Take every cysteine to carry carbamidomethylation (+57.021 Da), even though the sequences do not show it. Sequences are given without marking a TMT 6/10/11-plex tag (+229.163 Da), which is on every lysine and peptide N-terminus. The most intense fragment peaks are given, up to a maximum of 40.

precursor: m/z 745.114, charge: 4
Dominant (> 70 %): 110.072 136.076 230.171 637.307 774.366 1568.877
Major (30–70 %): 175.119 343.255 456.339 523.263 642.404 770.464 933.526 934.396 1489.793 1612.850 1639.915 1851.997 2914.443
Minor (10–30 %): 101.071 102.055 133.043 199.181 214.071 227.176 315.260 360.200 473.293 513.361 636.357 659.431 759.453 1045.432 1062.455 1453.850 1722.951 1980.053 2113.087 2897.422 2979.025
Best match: LLGEQYYKDAM(+15.99)EQCHNYNAR
Est. probability: 99%
Could also be: nothing close
PTMs: oxidation on M11 | Elemental formula: C123[13C]8H199N33[15N]2O40S2 | Calculated mass: 2976.4264 Da | Backbone bonds with an ion: 16 of 19 | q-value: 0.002 | Protein match: Zinc finger protein ubi-d4 (DPF2, Q92785) | Protein's organism: Homo sapiens | Stretches of unproven order: Y7-K8, M11-E12, N18-A19
Matched peaks: 101.071 = immonium Q, 102.055 = immonium E, 110.072 = immonium H, 133.043 = immonium C(cam), 136.076 = immonium Y, 175.119 = y1, 230.171 = intact tag, 315.260 = a1, 343.255 = b1, 360.200 = y3, 456.339 = b2, 473.293 = int. KD, 513.361 = b3, 523.263 = y4, 636.357 = int. YKD, 637.307 = y5, 642.404 = b4, 770.464 = b5, 774.366 = y6, 933.526 = b6, 934.396 = y7, 1045.432 = y8-NH3, 1062.455 = y8, 1453.850 = b8, 1568.877 = b9, 1639.915 = b10, 1722.951 = b11-CH4SO, 1851.997 = b12-CH4SO, 1980.053 = b13-CH4SO

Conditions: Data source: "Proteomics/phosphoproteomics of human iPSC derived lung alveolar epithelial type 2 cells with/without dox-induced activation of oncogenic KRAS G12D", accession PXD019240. This sample is of Homo sapiens origin. The sample: strain: iPSC line with NKX2-1 GFP and SFTPC tdTomato reporters; material: iPSC-derived alveolar epithelial type 2 cells; genotype: doxycycline-inducible KRAS G12D in AAVS1; extract: whole proteome; tmt mix: doxycycline vs vehicle. The digestion used trypsin. Instrument for these spectra: Q Exactive HF-X. Processing: isotope clusters collapsed and converted to charge 1; other peaks left as measured.